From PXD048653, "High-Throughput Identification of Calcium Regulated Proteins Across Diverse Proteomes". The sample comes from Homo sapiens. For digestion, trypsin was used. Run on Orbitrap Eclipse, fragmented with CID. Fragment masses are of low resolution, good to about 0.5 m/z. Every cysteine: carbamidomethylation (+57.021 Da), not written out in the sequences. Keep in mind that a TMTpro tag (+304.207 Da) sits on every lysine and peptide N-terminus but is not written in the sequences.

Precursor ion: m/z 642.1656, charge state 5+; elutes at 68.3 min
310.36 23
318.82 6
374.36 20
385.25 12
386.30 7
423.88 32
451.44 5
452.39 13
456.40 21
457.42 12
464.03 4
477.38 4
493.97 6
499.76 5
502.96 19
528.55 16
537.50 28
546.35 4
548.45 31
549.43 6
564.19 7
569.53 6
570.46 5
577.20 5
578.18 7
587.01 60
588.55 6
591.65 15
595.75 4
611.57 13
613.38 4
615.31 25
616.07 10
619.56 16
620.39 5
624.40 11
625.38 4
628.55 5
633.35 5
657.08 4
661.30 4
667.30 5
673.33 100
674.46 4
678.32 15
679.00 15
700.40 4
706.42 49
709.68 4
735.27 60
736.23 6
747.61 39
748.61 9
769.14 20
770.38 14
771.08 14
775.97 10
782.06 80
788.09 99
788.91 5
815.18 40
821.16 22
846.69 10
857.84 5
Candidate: TAAAQVGTSVSSATNTSTRPIITVHK [firm, 99%]
Mods: only the fixed ones; Formula: C125[13C]14H238N36[15N]4O45; Theoretical neutral mass: 3205.7916 Da; Precursor error: +0.0 ppm; Share of listed intensity explained: 45%; Bonds covered: 10 of 25; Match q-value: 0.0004; From protein: Host cell factor 1 (HCFC1, P51610); Residues the ladder does not order: T1-A2, G7-T8, A13-V24, H25-K26
Matched peaks: 673.33 y16^3, 788.09 y20^3, 735.27 y18^3, 706.42 y17^3, 747.61 b5, 548.45 b3, 615.31 y14^3, 821.16 y21^3, 769.14 b14^2 or y19^3, 619.56 b4, 846.69 b6, 748.61 b5 isotope, 588.55 y2, 549.43 b3 isotope, 620.39 b4 isotope, 477.38 b2